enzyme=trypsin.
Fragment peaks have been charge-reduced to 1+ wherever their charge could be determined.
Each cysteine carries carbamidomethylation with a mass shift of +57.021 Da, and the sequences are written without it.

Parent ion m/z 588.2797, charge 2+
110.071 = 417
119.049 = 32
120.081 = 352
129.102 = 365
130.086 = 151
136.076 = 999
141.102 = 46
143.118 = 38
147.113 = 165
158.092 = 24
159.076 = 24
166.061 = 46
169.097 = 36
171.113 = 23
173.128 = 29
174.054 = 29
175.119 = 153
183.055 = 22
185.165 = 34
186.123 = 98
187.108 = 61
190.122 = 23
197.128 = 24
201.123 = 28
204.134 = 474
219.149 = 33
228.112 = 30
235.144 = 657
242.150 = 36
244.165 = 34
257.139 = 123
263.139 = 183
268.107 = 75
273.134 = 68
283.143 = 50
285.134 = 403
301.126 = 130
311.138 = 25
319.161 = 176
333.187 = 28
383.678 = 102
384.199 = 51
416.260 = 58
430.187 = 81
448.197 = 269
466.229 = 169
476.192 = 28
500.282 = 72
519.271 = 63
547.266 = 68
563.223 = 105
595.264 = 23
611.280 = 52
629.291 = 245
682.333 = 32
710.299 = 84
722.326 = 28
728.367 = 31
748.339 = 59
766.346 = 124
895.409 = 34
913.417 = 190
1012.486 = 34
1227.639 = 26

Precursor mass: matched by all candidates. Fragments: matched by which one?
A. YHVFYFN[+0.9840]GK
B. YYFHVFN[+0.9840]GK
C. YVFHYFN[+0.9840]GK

The answer is YVFHYFN[+0.9840]GK, option C. b and y ions matched in the spectrum: 8 for A, 5 for B and 11 for C.

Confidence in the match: almost certain, 99%
Fragment ions: Imm-H at 110.071, Imm-F at 120.081, y1-H2O+ at 129.102, y1-NH3+ at 130.086, Imm-Y at 136.076, y1+ at 147.113, y2-H2O+ at 186.123, y2-NH3+ at 187.108, y2+ at 204.134, a2+ at 235.144, internal FH-CO at 257.139, b2+ at 263.139, internal HY-CO at 273.134, internal YF-CO at 283.143, internal FH at 285.134, internal HY at 301.126, internal YF at 311.138, y3+ at 319.161, y6++ at 383.678, internal VFH at 384.199, internal FHY at 448.197, y4+ at 466.229, a4+ at 519.271, b4+ at 547.266, internal HYFN[+0.9840] at 563.223, internal FHYF at 595.264, y5+ at 629.291, y6+ at 766.346, y7+ at 913.417, y8+ at 1012.486